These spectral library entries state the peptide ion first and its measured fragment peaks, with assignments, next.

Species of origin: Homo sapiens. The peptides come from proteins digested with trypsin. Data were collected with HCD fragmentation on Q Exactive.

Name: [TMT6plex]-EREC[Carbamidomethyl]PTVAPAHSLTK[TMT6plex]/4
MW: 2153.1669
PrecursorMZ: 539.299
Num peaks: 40
136.0757 27
225.0975 8 int(HS)
230.1702 41 intact tag
248.1803 7
376.2753 50 y1
379.2297 17
393.2265 29
398.7470 12 y5-H2O²⁺
402.6973 4 b4²⁺
474.7570 14
477.3232 60 y2
479.7336 8
487.7495 8
492.7419 10 b6-H2O²⁺
501.7473 35 b6²⁺
505.3182 25
506.9258 4
516.2582 8
535.0441 9 precursor-NH3⁴⁺
537.2836 31
542.2764 4 b7-H2O²⁺
551.2810 52 b7²⁺
568.3402 12 y9-NH3²⁺
572.8019 17
586.7997 100 b8²⁺
590.4066 38 y3
635.3253 19 b9²⁺
656.8478 12
668.3826 13
670.8445 66 b10²⁺
677.4391 64 y4
729.8821 14
768.4211 15
785.4459 12
787.3584 4 b4-NH3
831.4438 7
1002.4888 4 b6
1144.6016 10 a8
1172.5906 18 b8
1240.6104 4
Estimated probability: 0.99

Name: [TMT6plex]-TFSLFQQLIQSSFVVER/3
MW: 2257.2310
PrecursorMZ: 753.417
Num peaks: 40
120.0811 46 imm. F
175.1193 14 y1
213.8952 3
239.1138 6
240.0983 6
242.1496 4 int(QL)
257.1245 5 int(QQ)
276.1348 17 int(FQ)
304.1626 5 y2
348.1043 4
421.2086 5 int(SSFV)
467.2408 4 y8-H2O²⁺
486.2654 3
547.3112 6 b3-H2O
565.3181 32 b3
586.0156 4
597.8441 5
650.4073 11 a4
660.3920 5 b4-H2O
670.9635 4
678.4034 100 b4
736.4031 6 y6
797.4793 6 a5
823.4302 31 y7
825.4735 50 b5
933.4823 12 y8-H2O
951.4928 35 y8
953.5280 20 b6
1064.5709 36 y9
1081.5841 6 b7
1082.5912 7 b7 M+1
1140.4165 6
1177.6525 7 y10
1178.6586 7 y10 M+1
1179.1240 5
1305.7104 5 y11
1842.2697 6
1847.4178 5
1878.9003 5
2171.3428 5
Estimated probability: 0.99

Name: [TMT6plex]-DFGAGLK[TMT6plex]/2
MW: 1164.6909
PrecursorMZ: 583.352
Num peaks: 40
120.0807 4 imm. F
136.0756 5
176.1594 6
186.1525 4
188.1593 6
230.1701 100 intact tag
248.1803 21
258.9869 4
273.2120 16
345.1971 71 b1
352.1983 5
376.2750 49 y1
464.2692 23 a2
473.3263 6
492.2649 18 b2
539.3349 3
546.3796 28 y3
549.2885 26 b3
592.3298 8 a4
596.7496 4
617.4189 13 y4
620.3224 17 b4
664.3783 5
674.4367 30 y5
677.3439 44 b5
702.5511 4
703.3419 4
709.4347 4
733.6245 4
762.4352 5 a6
790.4281 23 b6
808.4377 16
821.5084 44 y6
936.5328 28
990.5536 7
1007.5708 60
1008.5717 77
1010.5872 28
1011.5850 42
1158.1570 4
Estimated probability: 0.99

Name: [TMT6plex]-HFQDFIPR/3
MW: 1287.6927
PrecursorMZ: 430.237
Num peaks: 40
120.0810 100 imm. F
136.0756 5
140.0816 6
146.0601 10
158.0925 8 y1-NH3
165.1020 5
170.1207 25
173.1495 8
174.0550 7
175.1190 30 y1
176.1594 7
184.1180 7 b1²⁺
230.1701 89 intact tag
235.1074 6
244.0928 5 int(QD)
248.1800 13
255.1449 30 y2-NH3
266.1651 14
272.1715 37 y2
321.6816 8 b3²⁺
339.2341 21 a1
343.2542 7
359.0281 7
360.0291 25
360.2804 25
361.2208 6
367.2289 79 b1
376.2751 14
379.1938 11 b4²⁺
385.2571 9 y3
411.8484 9
473.2470 16
486.3024 6 a2
514.2972 14 b2
532.3244 31 y4
588.2725 6
647.3514 21 y5
685.3245 5
757.3831 9 b4
758.3843 14 y6-NH3
Estimated probability: 0.99

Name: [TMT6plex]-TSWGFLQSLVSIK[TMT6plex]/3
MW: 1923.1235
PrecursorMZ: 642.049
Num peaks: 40
120.0812 31 imm. F
136.0759 18
173.1286 6 int(SL-CO)
180.0768 4
181.0609 3
198.0879 15
201.1236 5 int(SL)
230.1705 23 intact tag
242.1502 6 int(LQ)
281.1498 6
294.1454 6
311.1718 16
331.2186 7 b1
375.2733 4
376.2761 74 y1
418.2494 10 b2
458.2821 5
489.3607 31 y2
529.3190 13
558.3809 4 y3-H2O
559.7954 5
576.3438 3
576.3925 79 y3
604.3303 11 b3
661.3519 63 b4
675.4610 52 y4
711.4243 6
729.4349 9
780.4258 33 a5
788.5457 4 y5
798.4587 10
808.4203 100 b5
861.4711 5
875.5787 6 y6
889.4638 10
893.5107 5 a6
921.5054 37 b6
1049.5629 7 b7
1118.5846 19 b8-H2O
1136.5942 8 b8
Estimated probability: 0.99